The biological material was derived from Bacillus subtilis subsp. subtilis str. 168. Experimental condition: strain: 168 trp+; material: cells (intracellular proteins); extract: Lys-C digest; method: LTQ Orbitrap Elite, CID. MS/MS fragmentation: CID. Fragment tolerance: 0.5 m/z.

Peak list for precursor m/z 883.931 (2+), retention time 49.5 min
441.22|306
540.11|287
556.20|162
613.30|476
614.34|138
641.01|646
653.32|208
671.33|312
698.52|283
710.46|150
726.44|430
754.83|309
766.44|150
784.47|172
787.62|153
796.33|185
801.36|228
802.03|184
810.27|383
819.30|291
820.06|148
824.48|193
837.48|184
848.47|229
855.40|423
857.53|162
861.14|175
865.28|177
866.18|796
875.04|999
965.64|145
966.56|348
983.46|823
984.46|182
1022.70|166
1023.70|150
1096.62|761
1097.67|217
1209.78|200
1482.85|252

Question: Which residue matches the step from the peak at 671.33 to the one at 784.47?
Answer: The peaks are 113.14 apart, matching leucine or isoleucine (L/I) with residue mass 113.08.

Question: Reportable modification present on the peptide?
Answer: None to report.

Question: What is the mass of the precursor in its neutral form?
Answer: 1765.847 Da, where the mass equals 2 times (m/z − 1.00728).

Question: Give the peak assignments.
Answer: 441.22: y3 +RHE, 556.20: y4 +D, 613.30: y5 +G, 726.44: y6 +L, 855.40: y7 +E, 983.46: y8 +Q, 1096.62: y9 +I, 1209.78: y10 +L, 641.01: y11^2 +A, 698.52: y12^2 +D, 754.83: y13^2 +I, 671.33: b6, 784.47: b7 +I, 1482.85: b13, 837.48: y7-H2O, 653.32: b6-H2O, 766.44: b7-H2O, 875.04: p-H2O^2, 614.34: y5 M+1, 984.46: y8 M+1, 1097.67: y9 M+1

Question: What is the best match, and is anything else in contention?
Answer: EEIDALIQELGDRHE
Confidence: 99%